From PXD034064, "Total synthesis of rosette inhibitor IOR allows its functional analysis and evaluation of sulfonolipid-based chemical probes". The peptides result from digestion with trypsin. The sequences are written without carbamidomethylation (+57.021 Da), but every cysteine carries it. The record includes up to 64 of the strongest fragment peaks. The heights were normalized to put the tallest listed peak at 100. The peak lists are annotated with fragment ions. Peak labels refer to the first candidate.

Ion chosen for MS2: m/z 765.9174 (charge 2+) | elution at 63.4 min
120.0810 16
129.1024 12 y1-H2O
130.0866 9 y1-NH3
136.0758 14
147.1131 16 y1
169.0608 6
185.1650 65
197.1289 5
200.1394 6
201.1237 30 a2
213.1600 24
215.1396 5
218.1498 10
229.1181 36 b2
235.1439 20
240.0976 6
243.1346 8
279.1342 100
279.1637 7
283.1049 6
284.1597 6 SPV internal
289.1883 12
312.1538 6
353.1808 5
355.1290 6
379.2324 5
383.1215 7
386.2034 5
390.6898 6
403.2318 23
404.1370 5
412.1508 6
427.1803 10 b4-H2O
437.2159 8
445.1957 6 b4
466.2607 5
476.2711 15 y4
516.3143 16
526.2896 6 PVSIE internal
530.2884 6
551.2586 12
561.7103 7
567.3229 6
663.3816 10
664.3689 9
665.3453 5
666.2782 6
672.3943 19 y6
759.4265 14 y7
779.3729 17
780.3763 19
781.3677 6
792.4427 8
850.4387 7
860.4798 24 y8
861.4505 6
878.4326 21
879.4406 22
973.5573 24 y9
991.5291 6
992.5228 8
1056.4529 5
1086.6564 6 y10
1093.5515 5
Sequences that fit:
#1 VEESILTSPVSIEK	0.99
Mods: none
Elemental formula: C67H115N15O25
Matched intensity: 28%
From protein: Membrane protein (GCM10007049_26350, A0A918Q4Q4)
Neutral mass: 1529.820 Da
Stretches of unproven order: V1-E2, E3-S4, P9-V10, S11-E13